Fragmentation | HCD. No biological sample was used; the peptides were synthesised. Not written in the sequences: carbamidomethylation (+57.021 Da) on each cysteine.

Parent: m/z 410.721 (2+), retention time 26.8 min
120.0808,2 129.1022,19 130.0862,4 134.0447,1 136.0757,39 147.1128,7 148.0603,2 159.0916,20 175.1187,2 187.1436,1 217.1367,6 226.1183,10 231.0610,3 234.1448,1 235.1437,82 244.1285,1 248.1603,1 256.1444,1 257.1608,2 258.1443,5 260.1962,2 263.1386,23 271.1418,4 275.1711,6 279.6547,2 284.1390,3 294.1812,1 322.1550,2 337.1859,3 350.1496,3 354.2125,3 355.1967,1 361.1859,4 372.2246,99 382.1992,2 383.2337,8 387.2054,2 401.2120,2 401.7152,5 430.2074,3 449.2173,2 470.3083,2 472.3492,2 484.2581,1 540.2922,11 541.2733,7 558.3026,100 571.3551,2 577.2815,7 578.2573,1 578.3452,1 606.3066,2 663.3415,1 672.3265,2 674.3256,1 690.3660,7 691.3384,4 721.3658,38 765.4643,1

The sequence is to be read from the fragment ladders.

The neutral mass is 819.427 Da for the 2+ precursor at m/z 410.721.

y-ion series, C-terminus onward, starting at 19.018 (water plus a proton):
y1 147.1128: +128.0950 = K
y2 275.1711: +128.0583 = Q
y3 372.2246: +97.0535 = P
y4 558.3026: +186.0780 = W
y5 721.3658: +163.0632 = Y
Difference between MH+ and the last y ion: 99.07 = V

b series read N-terminus first; origin at a proton (1.007):
b2 263.1386: +262.1313 = a gap that fits V + Y (order open)
b3 449.2173: +186.0787 = W
b5 674.3256: +225.1083 = a gap that fits P + Q (order open)
Remaining mass between the last b ion and MH+ - H2O: 128.10 = K

Peptide matched to the spectrum: VYWPQK, computed mass 819.428 Da.

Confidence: 98%
What each peak is: 129.1022 is y1-H2O; 130.0862 is y1-NH3; 136.0757 is immonium Y; 147.1128 is y1; 159.0916 is immonium W; 226.1183 is internal PQ; 235.1437 is a2; 256.1444 is internal WP-CO; 257.1608 is y2-H2O; 258.1443 is y2-NH3; 263.1386 is b2; 271.1418 is y4-NH3^2; 275.1711 is y2; 279.6547 is y4^2; 284.1390 is internal WP; 322.1550 is internal YW-CO; 350.1496 is internal YW; 354.2125 is y3-H2O; 355.1967 is y3-NH3; 361.1859 is y5^2; 372.2246 is y3; 401.7152 is parent-H2O^2; 449.2173 is b3; 540.2922 is y4-H2O; 541.2733 is y4-NH3; 558.3026 is y4; 674.3256 is b5; 721.3658 is y5